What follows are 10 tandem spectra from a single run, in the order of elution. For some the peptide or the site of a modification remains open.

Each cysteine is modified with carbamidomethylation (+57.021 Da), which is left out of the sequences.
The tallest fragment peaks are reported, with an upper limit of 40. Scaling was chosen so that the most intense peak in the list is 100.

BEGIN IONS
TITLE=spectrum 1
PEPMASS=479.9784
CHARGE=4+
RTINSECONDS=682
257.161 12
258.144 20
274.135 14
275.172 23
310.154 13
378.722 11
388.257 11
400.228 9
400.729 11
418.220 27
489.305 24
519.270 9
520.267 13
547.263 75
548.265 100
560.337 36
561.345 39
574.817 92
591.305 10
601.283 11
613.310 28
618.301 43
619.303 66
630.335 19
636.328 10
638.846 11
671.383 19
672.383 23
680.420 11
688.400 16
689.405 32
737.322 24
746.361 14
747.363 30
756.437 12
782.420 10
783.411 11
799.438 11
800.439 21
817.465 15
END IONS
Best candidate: unassigned

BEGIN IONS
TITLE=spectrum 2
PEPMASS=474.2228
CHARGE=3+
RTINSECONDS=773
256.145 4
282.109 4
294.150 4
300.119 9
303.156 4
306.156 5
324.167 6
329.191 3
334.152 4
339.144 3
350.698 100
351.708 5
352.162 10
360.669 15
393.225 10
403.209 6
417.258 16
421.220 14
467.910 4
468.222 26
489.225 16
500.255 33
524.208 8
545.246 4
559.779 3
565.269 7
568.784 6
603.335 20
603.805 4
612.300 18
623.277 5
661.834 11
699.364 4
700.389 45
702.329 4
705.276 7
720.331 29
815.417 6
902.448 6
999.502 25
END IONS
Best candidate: QYNRCPLCGRP (good)
Mods: only the fixed ones | Precursor error: -2.4 ppm | Cleavages seen: 4 of 10
Assignments: [(329.191, "y3"), (468.222, "precursor-H2O^3"), (489.225, "y4"), (545.246, "b4-NH3"), (565.269, "y9^2"), (699.364, "y6"), (705.276, "b5-NH3")]

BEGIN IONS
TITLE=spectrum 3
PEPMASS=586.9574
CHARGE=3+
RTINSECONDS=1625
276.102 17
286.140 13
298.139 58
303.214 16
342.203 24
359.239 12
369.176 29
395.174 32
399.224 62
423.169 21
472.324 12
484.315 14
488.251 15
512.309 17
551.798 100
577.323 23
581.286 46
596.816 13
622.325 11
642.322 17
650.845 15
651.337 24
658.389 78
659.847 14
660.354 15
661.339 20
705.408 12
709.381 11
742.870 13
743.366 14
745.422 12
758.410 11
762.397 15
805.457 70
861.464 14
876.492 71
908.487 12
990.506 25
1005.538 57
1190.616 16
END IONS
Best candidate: QDTLETYYDLVDKR (tentative); or EVETGRFRADLM[+15.9949]YR (speculative)
Assignments, taking the likeliest candidate: [(303.214, "y2"), (581.286, "precursor-NH3^3"), (642.322, "y10-H2O^2"), (745.422, "y6"), (908.487, "y7")]

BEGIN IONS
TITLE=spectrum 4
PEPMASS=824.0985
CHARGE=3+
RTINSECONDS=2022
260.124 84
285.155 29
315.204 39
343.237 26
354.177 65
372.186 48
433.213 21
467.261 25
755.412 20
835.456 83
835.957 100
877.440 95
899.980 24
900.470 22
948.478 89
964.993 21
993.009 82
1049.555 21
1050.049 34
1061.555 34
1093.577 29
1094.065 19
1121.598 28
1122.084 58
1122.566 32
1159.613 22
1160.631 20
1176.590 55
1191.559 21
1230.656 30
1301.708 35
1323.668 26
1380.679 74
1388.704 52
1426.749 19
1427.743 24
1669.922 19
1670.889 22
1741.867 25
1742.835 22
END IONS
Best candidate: NLGSIGEEPASLAAFNHAIAYVPK as its M+1 isotope (good)
Mods: none | Cleavages seen: 10 of 23
Assignments: [(285.155, "b3"), (343.237, "y3"), (354.177, "b4-H2O"), (372.186, "b4"), (467.261, "b5-H2O"), (835.456, "y16^2"), (835.957, "y16^2 M+1"), (899.980, "y17^2"), (993.009, "y19^2"), (1049.555, "y20^2"), (1050.049, "y20^2 M+1"), (1121.598, "y22^2"), (1159.613, "y10"), (1230.656, "y11"), (1301.708, "y12"), (1669.922, "y16")]

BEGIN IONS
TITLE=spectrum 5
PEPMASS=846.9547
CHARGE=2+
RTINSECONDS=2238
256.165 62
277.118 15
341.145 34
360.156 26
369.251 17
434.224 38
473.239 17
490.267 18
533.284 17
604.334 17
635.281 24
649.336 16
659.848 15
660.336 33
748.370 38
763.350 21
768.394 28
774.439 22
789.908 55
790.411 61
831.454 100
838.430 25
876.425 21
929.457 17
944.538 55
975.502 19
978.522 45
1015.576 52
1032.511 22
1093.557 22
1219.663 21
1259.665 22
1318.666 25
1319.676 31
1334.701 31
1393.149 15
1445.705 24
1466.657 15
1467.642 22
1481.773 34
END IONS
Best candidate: LPFDGFAIGGLAVGETK as its M+1 isotope (firm)
Mods: none | Cleavages seen: 12 of 16
Assignments: [(360.156, "internal PFD"), (434.224, "y4"), (473.239, "b4"), (533.284, "y5"), (604.334, "y6"), (635.281, "internal PFDGFA"), (748.370, "b7"), (774.439, "y8"), (789.908, "y16^2"), (790.411, "y16^2 M+1"), (831.454, "y9"), (944.538, "y10"), (975.502, "b10"), (1015.576, "y11"), (1219.663, "y13"), (1334.701, "y14"), (1481.773, "y15")]

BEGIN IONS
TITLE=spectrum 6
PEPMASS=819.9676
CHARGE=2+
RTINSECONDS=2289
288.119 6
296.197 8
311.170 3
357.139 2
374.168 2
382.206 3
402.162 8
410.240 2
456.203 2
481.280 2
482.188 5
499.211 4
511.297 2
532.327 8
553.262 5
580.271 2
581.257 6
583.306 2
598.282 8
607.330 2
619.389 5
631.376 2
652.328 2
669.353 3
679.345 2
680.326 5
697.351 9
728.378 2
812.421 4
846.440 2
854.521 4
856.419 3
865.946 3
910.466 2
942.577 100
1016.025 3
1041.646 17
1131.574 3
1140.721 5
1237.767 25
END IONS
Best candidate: SEANPVVPTLVPLFR (good)
Mods: none | Precursor error: +4.0 ppm | Cleavages seen: 6 of 14
Assignments: [(288.119, "b3"), (296.197, "internal PVV"), (311.170, "internal NPV"), (374.168, "a4"), (382.206, "internal ANPV"), (402.162, "b4"), (410.240, "internal NPVV"), (482.188, "b5-NH3"), (499.211, "b5"), (532.327, "y4"), (580.271, "b6-H2O"), (581.257, "b6-NH3"), (598.282, "b6"), (619.389, "y11^2"), (669.353, "a7"), (679.345, "b7-H2O"), (680.326, "b7-NH3"), (697.351, "b7"), (942.577, "y8"), (1041.646, "y9"), (1140.721, "y10"), (1237.767, "y11")]

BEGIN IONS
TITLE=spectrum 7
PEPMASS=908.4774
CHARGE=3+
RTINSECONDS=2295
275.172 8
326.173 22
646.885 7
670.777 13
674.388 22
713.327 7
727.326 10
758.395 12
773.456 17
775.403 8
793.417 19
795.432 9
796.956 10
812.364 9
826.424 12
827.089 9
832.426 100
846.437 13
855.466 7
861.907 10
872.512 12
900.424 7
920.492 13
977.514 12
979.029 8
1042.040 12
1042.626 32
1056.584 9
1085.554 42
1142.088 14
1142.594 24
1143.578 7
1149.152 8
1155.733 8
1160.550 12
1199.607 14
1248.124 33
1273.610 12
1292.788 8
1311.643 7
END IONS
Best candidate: LLPDISEDMDATQHLGLVVGSALAQK as its M+2 isotope (firm)
Mods: none | Cleavages seen: 14 of 25
Assignments: [(275.172, "y2"), (326.173, "internal LPD"), (646.885, "y13^2"), (674.388, "y7"), (773.456, "y8"), (796.956, "y16^2"), (832.426, "y24^3"), (872.512, "y9"), (977.514, "y19^2"), (1042.040, "y20^2"), (1042.626, "y11"), (1085.554, "y21^2"), (1142.088, "y22^2"), (1142.594, "y22^2 M+1"), (1155.733, "y12"), (1199.607, "y23^2"), (1248.124, "y24^2"), (1292.788, "y13")]

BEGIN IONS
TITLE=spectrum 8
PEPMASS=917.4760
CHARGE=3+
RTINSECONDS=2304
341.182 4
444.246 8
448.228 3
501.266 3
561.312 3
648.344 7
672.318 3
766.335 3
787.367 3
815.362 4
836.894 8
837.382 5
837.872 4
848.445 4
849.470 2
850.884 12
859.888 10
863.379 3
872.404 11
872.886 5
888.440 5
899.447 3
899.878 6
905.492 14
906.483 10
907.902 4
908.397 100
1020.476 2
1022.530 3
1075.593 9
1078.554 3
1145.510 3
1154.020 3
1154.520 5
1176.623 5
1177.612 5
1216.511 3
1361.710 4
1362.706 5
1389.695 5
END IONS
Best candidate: ASTVTETPVQWSVNATGLGSLSIAAMR as its M+3 isotope (good)
Mods: none | Cleavages seen: 9 of 26
Assignments: [(341.182, "b4-H2O"), (444.246, "y9-H2O^2"), (448.228, "y4"), (501.266, "y10-NH3^2"), (561.312, "y5"), (648.344, "y6"), (672.318, "b7-H2O"), (787.367, "b8"), (848.445, "y8"), (888.440, "y9-NH3"), (905.492, "y9"), (1075.593, "y11"), (1176.623, "y12"), (1361.710, "y14"), (1362.706, "y14 M+1")]

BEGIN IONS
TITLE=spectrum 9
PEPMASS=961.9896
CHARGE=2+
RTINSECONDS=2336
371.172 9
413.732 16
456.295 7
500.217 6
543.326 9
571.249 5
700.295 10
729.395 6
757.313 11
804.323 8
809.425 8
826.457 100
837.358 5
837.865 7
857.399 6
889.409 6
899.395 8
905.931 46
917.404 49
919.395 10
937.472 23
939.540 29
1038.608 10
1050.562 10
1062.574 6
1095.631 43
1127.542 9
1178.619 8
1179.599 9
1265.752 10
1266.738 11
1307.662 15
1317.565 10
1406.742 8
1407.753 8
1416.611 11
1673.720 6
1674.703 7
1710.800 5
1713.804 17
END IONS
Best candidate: LVN[+0.9840]GMVEQLGAFASEVTR as its M+1 isotope (good)
Mods: deamidation on N3 | Cleavages seen: 6 of 17
Assignments: [(809.425, "y7"), (937.472, "y9"), (1050.562, "y10"), (1178.619, "y11"), (1307.662, "y12"), (1406.742, "y13"), (1407.753, "y13 M+1")]

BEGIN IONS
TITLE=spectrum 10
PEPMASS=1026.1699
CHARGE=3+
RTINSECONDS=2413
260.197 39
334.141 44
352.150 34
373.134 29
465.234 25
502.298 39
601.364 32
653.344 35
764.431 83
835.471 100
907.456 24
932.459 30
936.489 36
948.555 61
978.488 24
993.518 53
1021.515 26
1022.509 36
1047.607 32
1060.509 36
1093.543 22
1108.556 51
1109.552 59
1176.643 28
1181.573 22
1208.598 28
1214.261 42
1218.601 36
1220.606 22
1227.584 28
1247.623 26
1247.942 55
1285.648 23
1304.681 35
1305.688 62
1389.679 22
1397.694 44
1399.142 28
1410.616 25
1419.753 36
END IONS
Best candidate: STYITDDTEQNAAFVNEEVLAYVNGAIK as its M+1 isotope (good)
Mods: none | Cleavages seen: 13 of 27
Assignments: [(260.197, "y2"), (334.141, "b3-H2O"), (352.150, "b3"), (373.134, "internal NEE"), (465.234, "b4"), (502.298, "y5"), (601.364, "y6"), (653.344, "y12^2"), (764.431, "y7"), (835.471, "y8"), (948.555, "y9"), (1047.607, "y10"), (1176.643, "y11"), (1305.688, "y12"), (1410.616, "b13"), (1419.753, "y13")]

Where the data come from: In terms of species, the sample is from Myxococcus xanthus DK 1622. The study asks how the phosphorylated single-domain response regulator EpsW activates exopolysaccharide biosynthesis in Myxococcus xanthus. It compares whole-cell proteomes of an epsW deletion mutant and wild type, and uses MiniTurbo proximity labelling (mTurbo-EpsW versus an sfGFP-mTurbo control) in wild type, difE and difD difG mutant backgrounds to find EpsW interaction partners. Sample conditions: strain: DK1622 background; material: cells. Proteolysis was carried out with trypsin. Recorded with HCD fragmentation (instrument: Orbitrap Exploris 480).